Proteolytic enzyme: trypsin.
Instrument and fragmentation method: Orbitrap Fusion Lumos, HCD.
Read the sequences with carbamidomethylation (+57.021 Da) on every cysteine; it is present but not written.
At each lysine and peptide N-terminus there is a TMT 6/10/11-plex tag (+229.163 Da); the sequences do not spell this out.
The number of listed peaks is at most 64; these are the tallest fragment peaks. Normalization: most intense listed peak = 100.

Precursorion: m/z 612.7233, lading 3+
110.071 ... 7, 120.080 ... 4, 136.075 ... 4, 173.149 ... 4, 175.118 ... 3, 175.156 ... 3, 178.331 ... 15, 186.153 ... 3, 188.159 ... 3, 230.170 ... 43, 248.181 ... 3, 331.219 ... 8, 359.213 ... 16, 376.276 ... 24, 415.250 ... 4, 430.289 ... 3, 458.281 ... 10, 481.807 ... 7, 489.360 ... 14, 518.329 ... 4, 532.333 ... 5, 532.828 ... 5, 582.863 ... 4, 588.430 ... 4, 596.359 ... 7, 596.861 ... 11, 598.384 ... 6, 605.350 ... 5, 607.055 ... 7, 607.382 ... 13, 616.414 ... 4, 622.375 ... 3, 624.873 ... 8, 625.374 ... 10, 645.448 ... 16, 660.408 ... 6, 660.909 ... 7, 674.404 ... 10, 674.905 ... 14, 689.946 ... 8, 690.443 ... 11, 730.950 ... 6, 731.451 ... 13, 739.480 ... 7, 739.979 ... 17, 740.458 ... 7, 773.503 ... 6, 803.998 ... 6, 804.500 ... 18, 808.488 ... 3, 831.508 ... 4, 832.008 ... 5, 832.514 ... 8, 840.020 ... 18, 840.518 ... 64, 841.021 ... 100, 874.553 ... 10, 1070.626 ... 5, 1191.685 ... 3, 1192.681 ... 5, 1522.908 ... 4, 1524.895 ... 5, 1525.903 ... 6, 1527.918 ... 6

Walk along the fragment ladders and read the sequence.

From precursor m/z 612.7233 and charge 3+, the neutral mass comes to 1835.148 Da.

y ladder from the C-terminus, baseline water + proton = 19.018:
y1 376.276: +357.258 = K(+229.16)
y2 489.360: +113.084 = L/I
y3 588.430: +99.070 = V
y4 645.448: +57.018 = G
y5 773.503: +128.055 = Q
y6 874.553: +101.050 = T
Delta (MH+ - last y): 961.60 = a gap that this step does not resolve

b series (read from the N-terminus; start 1.007, a proton):
b1 359.213: +358.206 = E with the terminal +229.16
b2 458.281: +99.068 = V
b3 605.350: +147.069 = F

Given the precursor mass, the b ion at 605.350 and the y ion at 874.553 break bonds that are 357.26 apart: K(+229.16)

It matches EVFKTQGVIK, which is 1835.149 Da by calculation. Telling L from I takes more than these masses.

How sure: almost certain
Peak labels: 376.28: y1, 489.36: y2, 588.43: y3, 645.45: y4, 773.50: y5, 874.55: y6, 616.41: y7 2+, 689.95: y8 2+, 739.48: y9 2+, 359.21: b1, 458.28: b2, 605.35: b3, 481.81: b4 2+, 532.33: b5 2+, 596.36: b6 2+, 624.87: b7 2+, 674.40: b8 2+, 730.95: b9 2+, 331.22: a1, 430.29: a2, 607.06: prec-NH3 3+, 120.08: imm(F), 230.17: whole tag, 625.37: b7 2+ M+1, 674.91: b8 2+ M+1, 690.44: y8 2+ M+1